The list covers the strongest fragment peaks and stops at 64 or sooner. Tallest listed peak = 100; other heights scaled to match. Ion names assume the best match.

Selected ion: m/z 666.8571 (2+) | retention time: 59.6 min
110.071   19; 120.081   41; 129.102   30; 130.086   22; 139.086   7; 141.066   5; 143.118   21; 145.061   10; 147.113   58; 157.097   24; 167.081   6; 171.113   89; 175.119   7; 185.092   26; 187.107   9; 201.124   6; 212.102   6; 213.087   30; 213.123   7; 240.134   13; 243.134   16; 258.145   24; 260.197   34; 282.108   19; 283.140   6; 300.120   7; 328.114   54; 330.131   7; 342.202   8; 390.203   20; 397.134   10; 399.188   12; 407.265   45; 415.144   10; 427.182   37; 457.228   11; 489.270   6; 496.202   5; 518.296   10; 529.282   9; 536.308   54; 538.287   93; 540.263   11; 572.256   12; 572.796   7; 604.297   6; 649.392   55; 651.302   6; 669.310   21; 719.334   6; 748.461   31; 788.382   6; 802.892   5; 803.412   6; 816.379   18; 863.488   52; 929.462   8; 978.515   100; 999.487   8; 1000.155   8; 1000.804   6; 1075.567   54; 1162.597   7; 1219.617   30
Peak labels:
978.515: y8
538.287: y9 2+
171.113: b2
147.113: y1
649.392: y5
328.114: internal-PDD
536.308: y4
1075.567: y9
863.488: y7
407.265: y3
120.081: imm(F)
427.182: internal-PDDV
260.197: y2
748.461: y6
1219.617: y11
213.087: internal-PD
129.102: y1-H2O
185.092: internal-SP
157.097: internal-SP-CO
258.145: b3
130.086: y1-NH3
669.310: internal-PDDVLE
143.118: a2
390.203: internal-LEF
282.108: internal-SPD-H2O
243.134: internal-LE
240.134: b3-H2O
540.263: internal-PDDVL
457.228: internal-DVLE
145.061: internal-GS
415.144: internal-SPDD
518.296: y4-H2O
529.282: y9-H2O 2+
342.202: internal-VLE
330.131: internal-DDV
1162.597: y10
572.796: y10-H2O 2+
300.120: internal-SPD
489.270: internal-VLEF
167.081: internal-SP-H2O
Best hit: LGSPDDVLEFLK
Chance of being right: 99%
Competing matches: -
Molecular formula: C61H97N13O20; Precursor error: +1.8 ppm; From protein: Fructose-1,6-bisphosphatase 1 (FBP1, P09467); Order not shown by the fragments: none

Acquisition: Sample source (organism): Homo sapiens. Conditions of this sample: clinical group: histologically normal; time: adult; material: lung; extract: basic reversed-phase peptide fractionation; method: basic reversed-phase fractionation, LTQ Orbitrap Velos; fraction: 13. Method used for fragmentation: HCD.